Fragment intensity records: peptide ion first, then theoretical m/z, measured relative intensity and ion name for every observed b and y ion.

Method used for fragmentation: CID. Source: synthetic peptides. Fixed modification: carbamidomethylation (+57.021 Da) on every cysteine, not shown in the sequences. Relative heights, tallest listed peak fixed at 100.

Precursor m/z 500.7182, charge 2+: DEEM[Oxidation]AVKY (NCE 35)
{182.081, 27} "y1"
{245.077, 7} "b2"
{310.176, 71} "y2"
{314.162, 1} "y5++"
{374.119, 2} "b3"
{378.683, 3} "y6++"
{409.245, 7} "y3"
{443.205, 1} "y7++"
{480.282, 5} "y4"
{521.155, 3} "b4"
{592.192, 10} "b5"
{627.317, 8} "y5"
{691.260, 100} "b6"
{756.360, 16} "y6"
{819.355, 27} "b7"
{885.402, 1} "y7"

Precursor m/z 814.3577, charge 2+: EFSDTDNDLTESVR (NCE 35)
{274.187, 6} "y2"
{277.118, 4} "b2"
{361.219, 43} "y3"
{364.150, 1} "b3"
{410.214, 1} "y7++"
{467.235, 1} "y8++"
{479.177, 6} "b4"
{490.262, 47} "y4"
{575.273, 7} "y10++"
{580.225, 6} "b5"
{591.310, 100} "y5"
{632.786, 6} "y11++"
{676.302, 37} "y12++"
{695.252, 9} "b6"
{704.394, 33} "y6"
{749.836, 24} "y13++"
{809.295, 1} "b7"
{819.421, 13} "y7"
{924.322, 9} "b8"
{933.464, 41} "y8"
{1037.406, 18} "b9"
{1048.491, 65} "y9"
{1138.453, 10} "b10"
{1149.538, 47} "y10"
{1264.565, 19} "y11"
{1267.496, 11} "b11"
{1351.597, 35} "y12"
{1354.528, 3} "b12"
{1453.597, 7} "b13"

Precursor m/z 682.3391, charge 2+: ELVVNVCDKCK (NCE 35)
{243.134, 22} "b2"
{307.143, 23} "y2"
{342.202, 20} "b3"
{405.186, 1} "y6++"
{435.238, 54} "y3"
{441.271, 5} "b4"
{462.207, 12} "y7++"
{511.742, 38} "y8++"
{529.271, 1} "b9++"
{550.265, 10} "y4"
{555.314, 8} "b5"
{561.276, 59} "y9++"
{609.286, 3} "b10++"
{617.818, 13} "y10++"
{654.382, 12} "b6"
{710.296, 47} "y5"
{809.364, 36} "y6"
{814.413, 2} "b7"
{923.407, 100} "y7"
{929.440, 31} "b8"
{1022.476, 71} "y8"
{1057.535, 2} "b9"
{1121.544, 14} "y9"
{1217.565, 7} "b10"
{1234.628, 1} "y10"

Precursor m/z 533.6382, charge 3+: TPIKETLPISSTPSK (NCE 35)
{166.102, 1} "y3++"
{199.108, 1} "b2"
{234.145, 1} "y2"
{303.658, 1} "y6++"
{312.192, 1} "b3"
{331.198, 2} "y3"
{335.692, 1} "b6++"
{360.200, 1} "y7++"
{392.234, 16} "b7++"
{408.727, 100} "y8++"
{432.245, 10} "y4"
{440.761, 20} "b8++"
{465.269, 3} "y9++"
{497.303, 14} "b9++"
{519.277, 10} "y5"
{540.819, 1} "b10++"
{569.329, 1} "b5"
{580.314, 1} "y11++"
{584.335, 1} "b11++"
{606.309, 46} "y6"
{634.858, 1} "b12++"
{644.361, 2} "y12++"
{670.377, 3} "b6"
{683.385, 1} "b13++"
{700.903, 5} "y13++"
{719.393, 10} "y7"
{726.901, 1} "b14++"
{749.430, 2} "y14++"
{783.461, 57} "b7"
{816.446, 20} "y8"
{880.514, 1} "b8"
{929.530, 1} "y9"
{993.598, 1} "b9"
{1159.620, 1} "y11"
{1167.662, 1} "b11"

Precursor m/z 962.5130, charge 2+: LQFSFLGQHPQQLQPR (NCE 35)
{272.172, 2} "y2"
{389.218, 1} "b3"
{400.230, 6} "y3"
{476.250, 1} "b4"
{502.275, 1} "y8++"
{513.314, 4} "y4"
{529.775, 1} "b9++"
{566.305, 1} "y9++"
{578.301, 1} "b10++"
{594.815, 1} "y10++"
{623.319, 3} "b5"
{641.373, 5} "y5"
{642.330, 2} "b11++"
{651.357, 4} "y11++"
{706.359, 1} "b12++"
{724.891, 7} "y12++"
{736.403, 3} "b6"
{768.408, 10} "y13++"
{769.432, 4} "y6"
{793.424, 2} "b7"
{841.942, 29} "y14++"
{866.484, 100} "y7"
{875.457, 1} "b15++"
{905.971, 3} "y15++"
{921.483, 5} "b8"
{1003.543, 44} "y8"
{1058.542, 40} "b9"
{1131.602, 8} "y9"
{1155.595, 1} "b10"
{1188.623, 39} "y10"
{1283.653, 5} "b11"
{1301.707, 13} "y11"
{1411.712, 4} "b12"
{1448.776, 3} "y12"
{1524.796, 8} "b13"
{1535.808, 2} "y13"
{1652.854, 14} "b14"
{1682.876, 2} "y14"
{1749.907, 1} "b15"

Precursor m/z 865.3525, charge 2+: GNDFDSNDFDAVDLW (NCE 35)
{287.099, 2} "b3"
{318.181, 7} "y2"
{433.208, 34} "y3"
{434.167, 9} "b4"
{532.277, 10} "y4"
{549.194, 8} "b5"
{603.314, 20} "y5"
{636.226, 6} "b6"
{718.341, 23} "y6"
{750.269, 10} "b7"
{980.436, 14} "y8"
{1012.364, 20} "b9"
{1094.479, 7} "y9"
{1127.391, 22} "b10"
{1181.511, 13} "y10"
{1198.428, 14} "b11"
{1296.538, 11} "y11"
{1297.497, 100} "b12"
{1412.524, 27} "b13"
{1443.606, 1} "y12"
{1525.608, 43} "b14"
{1558.633, 1} "y13"

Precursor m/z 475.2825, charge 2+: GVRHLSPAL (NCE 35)
{157.097, 1} "b2"
{203.139, 4} "y2"
{282.174, 2} "b5++"
{300.192, 65} "y3"
{313.198, 3} "b3"
{319.187, 1} "y6++"
{325.690, 5} "b6++"
{374.217, 18} "b7++"
{387.224, 28} "y4"
{397.238, 2} "y7++"
{409.735, 90} "b8++"
{450.257, 5} "b4"
{500.308, 1} "y5"
{563.341, 38} "b5"
{637.367, 2} "y6"
{650.373, 100} "b6"
{747.426, 1} "b7"
{793.468, 3} "y7"
{818.463, 3} "b8"

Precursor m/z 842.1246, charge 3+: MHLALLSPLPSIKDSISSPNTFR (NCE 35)
{269.107, 11} "b2"
{269.143, 11} "y4++"
{322.187, 2} "y2"
{340.202, 1} "b6++"
{361.185, 1} "y6++"
{382.191, 13} "b3"
{404.701, 1} "y7++"
{432.244, 1} "b8++"
{453.228, 10} "b4"
{461.243, 1} "y8++"
{537.278, 2} "y4"
{537.312, 2} "b10++"
{562.273, 1} "y10++"
{566.312, 24} "b5"
{580.828, 2} "b11++"
{626.320, 7} "y11++"
{634.331, 13} "y5"
{637.370, 2} "b12++"
{679.396, 32} "b6"
{701.418, 3} "b13++"
{721.363, 13} "y6"
{726.378, 3} "y13++"
{758.931, 5} "b14++"
{766.428, 24} "b7"
{774.904, 15} "y14++"
{802.447, 14} "b15++"
{808.395, 33} "y7"
{831.446, 6} "y15++"
{858.990, 20} "b16++"
{863.481, 1} "b8"
{879.973, 52} "y16++"
{902.505, 9} "b17++"
{921.479, 7} "y8"
{923.489, 89} "y17++"
{946.021, 5} "b18++"
{976.565, 11} "b9"
{980.031, 73} "y18++"
{994.548, 4} "b19++"
{1008.511, 9} "y9"
{1036.573, 41} "y19++"
{1051.569, 2} "b20++"
{1072.092, 72} "y20++"
{1073.618, 3} "b10"
{1123.538, 9} "y10"
{1128.634, 100} "y21++"
{1160.650, 2} "b11"
{1175.627, 3} "b22++"
{1197.163, 2} "y22++"
{1251.633, 5} "y11"
{1273.734, 3} "b12"
{1364.717, 1} "y12"
{1401.829, 1} "b13"
{1451.749, 1} "y13"
{1516.856, 1} "b14"
{1548.802, 2} "y14"
{1603.888, 1} "b15"

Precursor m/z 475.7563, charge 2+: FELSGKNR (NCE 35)
{175.119, 5} "y1"
{237.643, 1} "y4++"
{277.118, 74} "b2"
{281.159, 8} "y5++"
{289.162, 8} "y2"
{331.679, 1} "b6++"
{337.701, 91} "y6++"
{388.701, 2} "b7++"
{390.202, 10} "b3"
{402.222, 19} "y7++"
{417.257, 7} "y3"
{534.256, 1} "b5"
{561.310, 85} "y5"
{662.351, 2} "b6"
{674.394, 100} "y6"
{776.394, 3} "b7"
{803.437, 8} "y7"

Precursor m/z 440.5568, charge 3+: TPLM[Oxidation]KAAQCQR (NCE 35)
{152.092, 1} "y2++"
{175.119, 2} "y1"
{199.108, 8} "b2"
{232.108, 1} "y3++"
{294.165, 3} "b5++"
{296.137, 2} "y4++"
{303.178, 3} "y2"
{312.192, 4} "b3"
{329.683, 4} "b6++"
{331.656, 2} "y5++"
{365.202, 4} "b7++"
{367.174, 1} "y6++"
{429.231, 12} "b8++"
{431.222, 11} "y7++"
{459.227, 2} "b4"
{463.208, 12} "y3"
{509.246, 1} "b9++"
{561.281, 100} "y9++"
{573.276, 2} "b10++"
{587.322, 3} "b5"
{591.267, 8} "y4"
{609.808, 38} "y10++"
{658.359, 1} "b6"
{662.304, 4} "y5"
{729.396, 1} "b7"
{733.341, 3} "y6"
{857.455, 1} "b8"
{861.436, 2} "y7"
{1008.471, 1} "y8"

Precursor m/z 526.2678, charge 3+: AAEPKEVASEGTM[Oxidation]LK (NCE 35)
{143.081, 1} "b2"
{204.120, 2} "y3++"
{249.140, 1} "b5++"
{260.197, 6} "y2"
{272.124, 13} "b3"
{283.154, 1} "y5++"
{313.661, 1} "b6++"
{347.676, 5} "y6++"
{363.195, 4} "b7++"
{369.177, 3} "b4"
{391.192, 22} "y7++"
{398.714, 13} "b8++"
{407.232, 5} "y3"
{426.710, 27} "y8++"
{442.230, 20} "b9++"
{476.244, 8} "y9++"
{497.272, 6} "b5"
{506.751, 100} "b10++"
{508.280, 58} "y4"
{535.262, 5} "b11++"
{540.766, 3} "y10++"
{565.301, 59} "y5"
{585.786, 5} "b12++"
{626.314, 11} "b6"
{653.340, 55} "y12++"
{659.303, 13} "b13++"
{694.344, 20} "y6"
{715.845, 22} "b14++"
{717.861, 16} "y13++"
{725.383, 19} "b7"
{753.379, 4} "y14++"
{781.376, 17} "y7"
{796.420, 27} "b8"
{852.413, 5} "y8"
{883.452, 7} "b9"
{951.482, 1} "y9"
{1080.524, 1} "y10"

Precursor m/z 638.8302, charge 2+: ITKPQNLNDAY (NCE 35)
{182.081, 5} "y1"
{215.139, 12} "b2"
{253.118, 15} "y2"
{343.234, 15} "b3"
{368.145, 5} "y3"
{398.240, 2} "b7++"
{440.287, 6} "b4"
{455.261, 4} "b8++"
{482.188, 14} "y4"
{512.775, 33} "b9++"
{531.764, 20} "y9++"
{548.293, 57} "b10++"
{568.345, 17} "b5"
{582.288, 12} "y10++"
{595.272, 10} "y5"
{682.388, 23} "b6"
{709.315, 9} "y6"
{795.472, 36} "b7"
{837.374, 3} "y7"
{909.515, 23} "b8"
{934.427, 100} "y8"
{1024.542, 32} "b9"
{1062.521, 36} "y9"
{1095.579, 31} "b10"
{1163.569, 7} "y10"

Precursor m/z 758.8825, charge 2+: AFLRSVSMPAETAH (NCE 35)
{219.113, 1} "b2"
{227.114, 4} "y2"
{328.162, 9} "y3"
{332.197, 1} "b3"
{378.671, 1} "y7++"
{381.219, 10} "b7++"
{422.187, 1} "y8++"
{446.739, 1} "b8++"
{457.204, 4} "y4"
{488.298, 8} "b4"
{495.265, 2} "b9++"
{515.237, 1} "y10++"
{528.241, 4} "y5"
{530.784, 3} "b10++"
{575.330, 3} "b5"
{593.288, 2} "y11++"
{595.305, 3} "b11++"
{625.294, 63} "y6"
{645.829, 4} "b12++"
{649.830, 8} "y12++"
{674.398, 14} "b6"
{681.348, 5} "b13++"
{723.364, 3} "y13++"
{761.430, 1} "b7"
{843.367, 11} "y8"
{892.471, 100} "b8"
{942.435, 2} "y9"
{989.524, 3} "b9"
{1029.467, 6} "y10"
{1060.561, 15} "b10"
{1185.568, 1} "y11"
{1189.603, 32} "b11"
{1290.651, 21} "b12"
{1298.652, 1} "y12"
{1361.688, 91} "b13"

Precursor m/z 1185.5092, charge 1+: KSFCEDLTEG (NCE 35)
{363.203, 1} "b3"
{419.214, 1} "y4"
{523.233, 2} "b4"
{534.241, 1} "y5"
{652.276, 15} "b5"
{663.283, 1} "y6"
{767.303, 51} "b6"
{823.314, 3} "y7"
{880.387, 57} "b7"
{970.382, 4} "y8"
{981.435, 53} "b8"
{1057.414, 4} "y9"
{1110.477, 100} "b9"